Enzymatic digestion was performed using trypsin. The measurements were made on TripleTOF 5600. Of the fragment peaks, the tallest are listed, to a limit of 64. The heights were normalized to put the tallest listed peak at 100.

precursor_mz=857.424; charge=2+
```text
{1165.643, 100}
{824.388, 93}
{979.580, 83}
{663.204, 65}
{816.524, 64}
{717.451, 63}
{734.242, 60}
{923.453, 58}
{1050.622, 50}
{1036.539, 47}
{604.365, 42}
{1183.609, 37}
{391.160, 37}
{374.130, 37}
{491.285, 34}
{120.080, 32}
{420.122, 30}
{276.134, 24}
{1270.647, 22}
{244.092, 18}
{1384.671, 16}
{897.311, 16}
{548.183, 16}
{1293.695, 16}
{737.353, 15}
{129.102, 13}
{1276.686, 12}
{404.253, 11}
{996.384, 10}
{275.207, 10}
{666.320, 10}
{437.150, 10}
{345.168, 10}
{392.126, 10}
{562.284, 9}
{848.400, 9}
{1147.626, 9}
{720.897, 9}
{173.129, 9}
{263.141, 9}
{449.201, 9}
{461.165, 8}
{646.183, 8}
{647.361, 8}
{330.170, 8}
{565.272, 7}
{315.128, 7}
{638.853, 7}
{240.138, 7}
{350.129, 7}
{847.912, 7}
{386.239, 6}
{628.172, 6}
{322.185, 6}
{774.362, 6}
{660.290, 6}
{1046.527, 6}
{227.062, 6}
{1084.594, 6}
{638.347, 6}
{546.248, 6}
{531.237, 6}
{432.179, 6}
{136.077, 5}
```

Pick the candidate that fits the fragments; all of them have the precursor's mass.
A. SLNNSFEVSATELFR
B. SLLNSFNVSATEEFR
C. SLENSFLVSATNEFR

Answer: C

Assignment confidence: almost certain, 99%
Peak annotations: immonium F at 120.08, a2 at 173.13, y2 at 322.19, b3 at 330.17, NEF internal at 391.16, b5 at 531.24, y4 at 565.27, b6-H2O at 660.29, y5 at 666.32, y6 at 737.35, b7-NH3 at 774.36, y7 at 824.39, y8 at 923.45, y9 at 1036.54, y10 at 1183.61, y11 at 1270.65, y12 at 1384.67